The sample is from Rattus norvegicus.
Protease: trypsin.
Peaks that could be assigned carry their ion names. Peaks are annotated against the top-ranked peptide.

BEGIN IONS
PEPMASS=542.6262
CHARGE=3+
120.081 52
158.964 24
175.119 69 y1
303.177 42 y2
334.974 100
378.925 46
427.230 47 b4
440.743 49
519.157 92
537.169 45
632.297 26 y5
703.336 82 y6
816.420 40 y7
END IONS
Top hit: QIANLQAAIAEAEQR
Probability correct: 90%
Matched intensity: 43% | Cleavages seen: 6 of 14 | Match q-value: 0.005 | Measured neutral mass: 1624.857 Da